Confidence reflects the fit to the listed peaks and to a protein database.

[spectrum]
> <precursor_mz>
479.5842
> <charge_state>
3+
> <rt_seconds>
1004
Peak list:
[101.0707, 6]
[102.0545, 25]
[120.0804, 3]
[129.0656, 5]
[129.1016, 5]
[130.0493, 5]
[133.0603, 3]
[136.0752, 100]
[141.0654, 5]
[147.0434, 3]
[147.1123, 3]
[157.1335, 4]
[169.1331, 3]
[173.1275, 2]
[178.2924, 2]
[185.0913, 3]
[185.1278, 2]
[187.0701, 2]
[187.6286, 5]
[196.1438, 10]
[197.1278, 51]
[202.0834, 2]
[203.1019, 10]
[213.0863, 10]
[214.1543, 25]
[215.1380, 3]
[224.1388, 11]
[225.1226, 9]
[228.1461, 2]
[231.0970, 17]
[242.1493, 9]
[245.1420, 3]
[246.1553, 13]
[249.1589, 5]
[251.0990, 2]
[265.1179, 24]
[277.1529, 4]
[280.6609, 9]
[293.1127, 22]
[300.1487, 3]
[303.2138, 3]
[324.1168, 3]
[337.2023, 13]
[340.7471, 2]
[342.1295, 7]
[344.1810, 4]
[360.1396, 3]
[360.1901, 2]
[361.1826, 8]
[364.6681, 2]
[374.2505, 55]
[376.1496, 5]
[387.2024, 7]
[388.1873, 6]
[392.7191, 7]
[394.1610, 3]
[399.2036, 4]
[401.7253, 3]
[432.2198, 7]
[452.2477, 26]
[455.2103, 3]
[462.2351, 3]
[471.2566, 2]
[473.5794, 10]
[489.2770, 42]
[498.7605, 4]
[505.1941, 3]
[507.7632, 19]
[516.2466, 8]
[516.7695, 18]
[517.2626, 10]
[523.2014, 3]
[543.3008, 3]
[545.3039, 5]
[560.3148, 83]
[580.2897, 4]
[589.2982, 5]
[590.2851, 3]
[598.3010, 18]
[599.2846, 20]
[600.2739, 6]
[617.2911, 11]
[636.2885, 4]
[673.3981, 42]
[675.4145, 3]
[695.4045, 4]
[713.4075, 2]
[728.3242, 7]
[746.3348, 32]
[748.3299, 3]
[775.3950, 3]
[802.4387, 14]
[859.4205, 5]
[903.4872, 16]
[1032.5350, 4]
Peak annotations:
147.11  y1+
303.21  y2+
374.25  y3+
187.63  y3++
489.28  y4+
245.14  y4++
560.31  y5+
280.66  y5++
673.40  y6+
337.20  y6++
802.44  y7+
401.73  y7++
903.49  y8+
452.25  y8++
1032.54  y9+
516.77  y9++
598.30  y10++
399.20  y10+++
242.15  b2+
129.10  y1-H2O+
392.72  y7-H2O++
507.76  y9-H2O++
589.30  y10-H2O++
224.14  b2-H2O+
225.12  b2-NH3+
387.20  b3-H2O+
388.19  b3-NH3+
516.25  b4-H2O+
617.29  b5-H2O+
746.33  b6-H2O+
859.42  b7-H2O+
101.07  a1+
214.15  a2+
473.58  precursor-H2O+++
157.13  LA-CO internal
185.13  LA internal
187.07  AD internal
203.10  ET-CO internal
213.09  ET-H2O internal
228.15  AR internal
231.10  ET internal
249.16  LY-CO internal
265.12  YE-CO internal
277.15  LY internal
293.11  YE internal
342.13  ETE-H2O internal
344.18  TEL internal
360.14  ETE internal
376.15  YET-H2O internal
394.16  YET internal
523.20  YETE internal
102.05  E immonium
136.08  Y immonium
Interpretation: QLYETELADARK
Confidence: confident, 99%
Formula: C62H101N17O22
Error: +0.0 ppm
Backbone bonds with an ion: 10 of 11
Precursor neutral mass: 1435.731 Da
Order taken from the database: Q1-L2

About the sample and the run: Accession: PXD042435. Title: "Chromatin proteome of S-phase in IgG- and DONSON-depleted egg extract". Biological source: Xenopus laevis. The sample: material: egg extract replicating chromatin; fraction: band 07. Proteins were cut into peptides with trypsin. The instrument in this experiment was Orbitrap Fusion Lumos.